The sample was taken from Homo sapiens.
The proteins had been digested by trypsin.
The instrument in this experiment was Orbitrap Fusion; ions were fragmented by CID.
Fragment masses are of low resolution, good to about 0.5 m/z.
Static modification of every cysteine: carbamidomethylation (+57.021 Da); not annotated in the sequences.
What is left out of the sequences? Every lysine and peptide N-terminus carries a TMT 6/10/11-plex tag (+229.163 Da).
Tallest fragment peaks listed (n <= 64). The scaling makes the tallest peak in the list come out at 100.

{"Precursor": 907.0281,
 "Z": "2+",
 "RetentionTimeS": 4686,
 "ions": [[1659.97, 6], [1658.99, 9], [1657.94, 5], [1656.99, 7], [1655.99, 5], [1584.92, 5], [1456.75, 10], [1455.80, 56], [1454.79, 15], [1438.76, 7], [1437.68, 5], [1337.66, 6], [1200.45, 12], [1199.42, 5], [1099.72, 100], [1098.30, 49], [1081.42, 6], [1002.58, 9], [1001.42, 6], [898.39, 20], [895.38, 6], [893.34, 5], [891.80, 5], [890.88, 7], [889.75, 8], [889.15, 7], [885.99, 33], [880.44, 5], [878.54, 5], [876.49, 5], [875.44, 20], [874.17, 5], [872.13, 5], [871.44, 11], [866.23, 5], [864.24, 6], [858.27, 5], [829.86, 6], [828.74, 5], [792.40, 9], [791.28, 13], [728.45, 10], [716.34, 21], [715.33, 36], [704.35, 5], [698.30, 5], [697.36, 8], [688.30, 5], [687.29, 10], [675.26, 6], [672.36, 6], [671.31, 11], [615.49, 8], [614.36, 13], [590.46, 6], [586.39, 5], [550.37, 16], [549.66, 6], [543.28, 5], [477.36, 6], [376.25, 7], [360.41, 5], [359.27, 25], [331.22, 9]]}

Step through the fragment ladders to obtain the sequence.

The precursor has m/z 907.0281 and charge 2+, which gives a neutral mass of 1812.042 Da.

Beginning at water plus a proton (19.018), read the y ions from the C-terminus:
y1 376.25: +357.23 = K(+229.16)
y2 477.36: +101.11 = T
y3 590.46: +113.10 = L/I
y4 704.35: +113.89 = N
y5 791.28: +86.93 = S
y7 1001.42: +210.14 = a gap that may be L/I + P (this step gives no order)
y8 1098.30: +96.88 = P
y 1454.79: +356.49 = unidentified residues
Last y ion to whole peptide (MH+): 358.26 = E with the terminal +229.16

b series, N-terminal residue first, counted from a proton (1.007):
b1 359.27: +358.26 = E with the terminal +229.16
b3 543.28: +184.01 = a gap that may be A + L/I, or P + S (this step gives no order)
b4 614.36: +71.08 = A
b5 715.33: +100.97 = T

That gives E<184.01>ATP<210.14>SNLTK; these steps do not settle the rest. Any L could be I.

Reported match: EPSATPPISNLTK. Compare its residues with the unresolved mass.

PS weighs 184.085, for the gap of 184.01.
PI weighs 210.137, for the gap of 210.14.
Its calculated mass is 1812.040 Da, and the precursor gives 1812.042.

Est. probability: 99%
Ion assignments: a1 = 331.22, b1 = 359.27, b1+i = 360.41, y1 = 376.25, y2 = 477.36, b3 = 543.28, a4 = 586.39, y3 = 590.46, b4 = 614.36, a5 or y4-17 = 687.29, b5-18 = 697.36, b5-18+i = 698.30, y4 = 704.35, b5 = 715.33, b5+i = 716.34, y5 = 791.28, y7 = 1001.42, y8 = 1098.30, y12 = 1454.79